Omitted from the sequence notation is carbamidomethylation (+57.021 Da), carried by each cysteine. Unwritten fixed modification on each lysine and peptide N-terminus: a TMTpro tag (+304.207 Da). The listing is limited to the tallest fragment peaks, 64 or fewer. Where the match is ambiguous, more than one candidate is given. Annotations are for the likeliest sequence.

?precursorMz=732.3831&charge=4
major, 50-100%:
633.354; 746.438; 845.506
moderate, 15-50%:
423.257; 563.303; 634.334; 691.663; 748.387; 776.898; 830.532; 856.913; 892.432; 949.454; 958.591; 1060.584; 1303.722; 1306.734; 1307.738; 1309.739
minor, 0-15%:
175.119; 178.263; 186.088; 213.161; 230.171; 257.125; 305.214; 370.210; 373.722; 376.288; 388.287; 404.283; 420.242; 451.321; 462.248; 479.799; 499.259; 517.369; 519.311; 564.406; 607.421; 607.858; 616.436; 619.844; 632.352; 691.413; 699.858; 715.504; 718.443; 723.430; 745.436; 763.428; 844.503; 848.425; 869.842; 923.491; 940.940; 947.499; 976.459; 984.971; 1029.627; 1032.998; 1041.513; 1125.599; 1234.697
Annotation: b(5) 746.438, b(6) 845.506, b(4) 633.354, y(10)²⁺ 776.898, y(11)²⁺ 856.913, y(13)²⁺ 949.454, y(9)²⁺ 748.387, y(12)²⁺ 892.432, b(7) 958.591, y(6)²⁺ 563.303, a(5) 718.443, y(1) 451.321, y(14)²⁺ 984.971, y(6) 1125.599, y(14)-NH3²⁺ 976.459, y(7)²⁺ 619.844, y(13)-NH3²⁺ 940.940, whole tag 305.214, y(2) 607.421, int AN 186.088, b(1) 420.242, b(2) 519.311, y(8)²⁺ 699.858, int ANA 257.125, b(8) 1029.627, y(4)-NH3 923.491, y(15)²⁺ 1041.513, int LANA 370.210, y(9)³⁺ 499.259, int IV 213.161, y(4)-NH3²⁺ 462.248, y(15)-NH3²⁺ 1032.998
Call: DVGGIVLANACGPCIGQW[Dioxidation]DRK
Est. probability: 0.85
Molecular formula: C113[13C]14H206N32[15N]4O38S2
Theoretical neutral mass: 2925.5086 Da
Intensity explained: 59%
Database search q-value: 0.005
Protein match: Aconitate hydratase, mitochondrial (Aco2, Q99KI0)
Position in protein: 438-458
Taxon: Mus musculus
Measured neutral mass: 2925.503 Da

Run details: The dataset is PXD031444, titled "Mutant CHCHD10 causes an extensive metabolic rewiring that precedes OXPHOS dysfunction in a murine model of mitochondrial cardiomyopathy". Sampled organism(s): Mus musculus. Recorded for this sample: material: heart. Peptides were produced with trypsin as the protease. The instrument in this experiment was Orbitrap Fusion Lumos; ions were fragmented by HCD.